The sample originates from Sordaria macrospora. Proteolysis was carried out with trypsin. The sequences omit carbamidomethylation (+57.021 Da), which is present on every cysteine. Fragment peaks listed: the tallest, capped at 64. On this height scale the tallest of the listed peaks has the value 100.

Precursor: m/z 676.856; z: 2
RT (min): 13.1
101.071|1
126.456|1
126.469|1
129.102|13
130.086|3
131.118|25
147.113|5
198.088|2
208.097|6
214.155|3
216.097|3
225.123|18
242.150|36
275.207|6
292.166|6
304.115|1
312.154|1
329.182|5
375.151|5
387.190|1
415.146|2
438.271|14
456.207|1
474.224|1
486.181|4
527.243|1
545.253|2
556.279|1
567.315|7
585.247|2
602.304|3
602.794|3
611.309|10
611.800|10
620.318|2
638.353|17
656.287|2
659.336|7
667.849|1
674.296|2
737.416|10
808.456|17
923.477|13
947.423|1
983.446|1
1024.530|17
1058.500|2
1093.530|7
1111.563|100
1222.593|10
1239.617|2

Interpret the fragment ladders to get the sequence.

The neutral mass is 1351.697 Da for the 2+ precursor at m/z 676.856.

The y series is read from the C-terminus and starts from water plus a proton (19.018):
y1 147.113: +128.095 = K
y2 275.207: +128.094 = K
y3 438.271: +163.064 = Y
y4 567.315: +129.044 = E
y5 638.353: +71.038 = A
y6 737.416: +99.063 = V
y7 808.456: +71.040 = A
y8 923.477: +115.021 = D
y9 1024.530: +101.053 = T
y10 1111.563: +87.033 = S
y11 1239.617: +128.054 = Q
MH+ - last y ion: 113.09 = L/I

Beginning at a proton (1.007), read the b ions from the N-terminus:
b2 242.150: +241.143 = maybe L/I + Q; order not shown
b3 329.182: +87.032 = S
b5 545.253: +216.071 = maybe D + T, or E + S; order not shown

The match is IQSTDAVAEYKK (calculated mass 1351.698 Da). The ladders do not distinguish L from I.

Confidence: very high
Annotation: imm(Q) = 101.071, y1-H2O = 129.102, y1-NH3 = 130.086, y1 = 147.113, int(QS-H2O) = 198.088, a2 = 214.155, int(QS) = 216.097, b2-NH3 = 225.123, b2 = 242.150, y2 = 275.207, int(YK) = 292.166, int(STD) = 304.115, b3-NH3 = 312.154, b3 = 329.182, int(STDA) = 375.151, int(TDAV) = 387.190, y3 = 438.271, b5-H2O = 527.243, b5 = 545.253, y10++ = 556.279, y4 = 567.315, y11-H2O++ = 611.309, y11-NH3++ = 611.800, y11++ = 620.318, y5 = 638.353, parent-H2O++ = 667.849, y6 = 737.416, y7 = 808.456, y8 = 923.477, y9 = 1024.530, y10 = 1111.563, y11-NH3 = 1222.593, y11 = 1239.617